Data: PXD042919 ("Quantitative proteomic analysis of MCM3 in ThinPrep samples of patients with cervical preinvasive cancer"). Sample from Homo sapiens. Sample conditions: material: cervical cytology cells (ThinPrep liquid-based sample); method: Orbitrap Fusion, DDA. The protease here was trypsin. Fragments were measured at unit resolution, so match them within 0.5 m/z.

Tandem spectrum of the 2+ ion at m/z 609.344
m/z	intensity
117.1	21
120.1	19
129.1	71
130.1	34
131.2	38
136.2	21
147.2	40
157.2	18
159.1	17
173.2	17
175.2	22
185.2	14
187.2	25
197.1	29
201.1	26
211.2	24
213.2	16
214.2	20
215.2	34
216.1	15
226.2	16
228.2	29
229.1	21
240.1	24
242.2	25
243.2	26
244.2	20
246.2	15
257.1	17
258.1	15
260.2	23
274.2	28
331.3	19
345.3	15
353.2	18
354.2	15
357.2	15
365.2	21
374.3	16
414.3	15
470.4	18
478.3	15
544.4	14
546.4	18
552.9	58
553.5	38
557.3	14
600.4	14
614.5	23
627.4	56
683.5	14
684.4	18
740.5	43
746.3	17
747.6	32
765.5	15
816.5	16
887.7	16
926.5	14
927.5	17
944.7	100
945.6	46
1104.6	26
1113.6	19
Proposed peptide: IC(+57.02)GFLGRPLGK, probability 99%
Modifications: carbamidomethylation on C2
Molecular formula: C55H92N16O13S
Calculated monoisotopic mass: 1216.6750 Da
Matched intensity: 38%
Bonds covered: 7 of 10
Protein's organism: Homo sapiens
Neutral mass: 1216.673 Da
Residues whose order the peaks leave open: G6-R7, P8-G10
Fragment assignments: imm F 120.1 | y1-H2O 129.1 | y1 147.2 | y2-NH3 187.2 | a2 246.2 | b2 274.2 | b3 331.3 | y4 414.3 | b4 478.3 | y10²⁺ 552.9 | p-H2O²⁺ 600.4 | y6 627.4 | y7 740.5 | y8 887.7 | y9 944.7 | y9 iso1 945.6 | y10 1104.6